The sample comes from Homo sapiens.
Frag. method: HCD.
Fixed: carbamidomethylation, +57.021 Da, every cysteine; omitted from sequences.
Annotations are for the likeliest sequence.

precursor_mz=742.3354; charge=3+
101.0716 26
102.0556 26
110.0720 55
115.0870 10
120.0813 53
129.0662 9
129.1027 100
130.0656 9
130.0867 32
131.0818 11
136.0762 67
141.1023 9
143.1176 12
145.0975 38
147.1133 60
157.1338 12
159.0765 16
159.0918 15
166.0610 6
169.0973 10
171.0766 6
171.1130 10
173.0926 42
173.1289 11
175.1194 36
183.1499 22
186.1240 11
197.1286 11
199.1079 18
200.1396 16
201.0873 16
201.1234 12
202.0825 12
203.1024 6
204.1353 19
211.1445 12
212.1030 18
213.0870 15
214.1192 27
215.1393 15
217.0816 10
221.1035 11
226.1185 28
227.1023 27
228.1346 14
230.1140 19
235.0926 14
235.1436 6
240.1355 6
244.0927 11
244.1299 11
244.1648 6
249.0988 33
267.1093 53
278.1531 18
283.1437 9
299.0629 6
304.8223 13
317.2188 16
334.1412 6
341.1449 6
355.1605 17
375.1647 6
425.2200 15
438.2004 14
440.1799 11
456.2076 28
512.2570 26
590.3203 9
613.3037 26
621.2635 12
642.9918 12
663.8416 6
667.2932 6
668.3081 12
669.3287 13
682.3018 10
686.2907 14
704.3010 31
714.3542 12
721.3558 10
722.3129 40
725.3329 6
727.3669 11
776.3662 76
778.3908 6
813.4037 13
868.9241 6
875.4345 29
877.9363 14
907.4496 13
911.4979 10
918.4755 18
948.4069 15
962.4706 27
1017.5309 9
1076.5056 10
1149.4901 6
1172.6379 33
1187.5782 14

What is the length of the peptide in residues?
Peptide length = 19 residues.

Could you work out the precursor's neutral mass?
From (m/z − 1.00728) × 3 we get 2223.984 Da.

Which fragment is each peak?
101.0716 [immonium Q], 102.0556 [a1], 110.0720 [immonium H], 120.0813 [immonium F], 129.1027 [y1-H2O], 130.0867 [y1-NH3], 136.0762 [immonium Y], 147.1133 [y1], 249.0988 [b2-H2O], 267.1093 [b2], 278.1531 [y2], 355.1605 [int PQE], 425.2200 [y3], 456.2076 [int PQET], 512.2570 [y4], 613.3037 [y5], 621.2635 [b5], 682.3018 [int PQETPE], 704.3010 [b6-H2O], 722.3129 [b6], 776.3662 [y6], 875.4345 [y7], 948.4069 [b8], 962.4706 [y8], 1076.5056 [y9], 1149.4901 [b10]

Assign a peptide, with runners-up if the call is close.
* EHPQETPESNNSVYTSFMK, very high, 99%

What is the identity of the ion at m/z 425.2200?
The peak at m/z 425.2200 is y3: the last 3 residues (FMK), charge 1+.